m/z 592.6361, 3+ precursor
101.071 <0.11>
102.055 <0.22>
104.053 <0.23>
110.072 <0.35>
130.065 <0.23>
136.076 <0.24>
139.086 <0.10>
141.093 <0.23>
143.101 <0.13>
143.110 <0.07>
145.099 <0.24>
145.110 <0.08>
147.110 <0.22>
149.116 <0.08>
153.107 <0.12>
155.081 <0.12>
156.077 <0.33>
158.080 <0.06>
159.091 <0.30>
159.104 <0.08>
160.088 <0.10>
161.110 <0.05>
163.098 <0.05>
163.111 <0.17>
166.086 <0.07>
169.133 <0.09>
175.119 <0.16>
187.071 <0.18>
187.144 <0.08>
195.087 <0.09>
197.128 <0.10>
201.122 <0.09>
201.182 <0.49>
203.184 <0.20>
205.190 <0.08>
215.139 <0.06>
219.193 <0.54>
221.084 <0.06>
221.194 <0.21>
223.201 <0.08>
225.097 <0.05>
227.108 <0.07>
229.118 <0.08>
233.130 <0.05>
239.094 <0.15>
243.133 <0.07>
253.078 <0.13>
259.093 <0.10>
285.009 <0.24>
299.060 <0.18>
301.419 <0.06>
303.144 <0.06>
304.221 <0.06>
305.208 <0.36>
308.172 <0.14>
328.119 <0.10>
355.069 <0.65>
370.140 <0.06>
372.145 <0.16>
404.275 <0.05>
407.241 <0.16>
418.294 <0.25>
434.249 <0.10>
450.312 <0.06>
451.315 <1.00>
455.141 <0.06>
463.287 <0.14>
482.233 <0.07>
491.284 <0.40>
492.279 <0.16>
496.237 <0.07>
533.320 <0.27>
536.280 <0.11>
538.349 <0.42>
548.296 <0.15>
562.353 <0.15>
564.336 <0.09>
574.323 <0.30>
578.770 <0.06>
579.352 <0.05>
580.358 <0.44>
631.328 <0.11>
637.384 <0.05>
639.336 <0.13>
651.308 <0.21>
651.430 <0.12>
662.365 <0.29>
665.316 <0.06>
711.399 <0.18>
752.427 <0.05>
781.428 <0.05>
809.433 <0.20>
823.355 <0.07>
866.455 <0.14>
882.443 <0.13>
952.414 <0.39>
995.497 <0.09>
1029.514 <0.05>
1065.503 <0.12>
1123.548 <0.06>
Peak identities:
451.315: y1 +K[iTRAQ8plex]
580.358: y2 +E
711.399: y3 +M
195.087: b2 +HG
308.172: b3 +I
407.241: b4 +V
536.280: b5 +E
651.308: b6 +D
952.414: b8 +WD
1065.503: b9 +L
562.353: y2-H2O
102.055: imm. E
104.053: imm. M
110.072: imm. H
159.091: imm. W
Putative peptide: HGIVEDWDLMEK[iTRAQ8plex], probability 99%
PTMs: an iTRAQ 8-plex tag on K12
Calculated monoisotopic mass: 1774.8867 Da
Error: -0.1 ppm
Explained intensity: 25%
Backbone bonds with an ion: 9 of 11
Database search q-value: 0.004
Neutral mass: 1774.886 Da
Order taken from the database: H1-G2, W7-D8

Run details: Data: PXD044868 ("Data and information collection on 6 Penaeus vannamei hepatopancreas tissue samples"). Taxonomy: Penaeus vannamei. Sample details: material: hepatopancreas; treatment: white spot syndrome virus infection; time: 12 h post infection. Protease used: trypsin. MS/MS acquired on Q Exactive HF.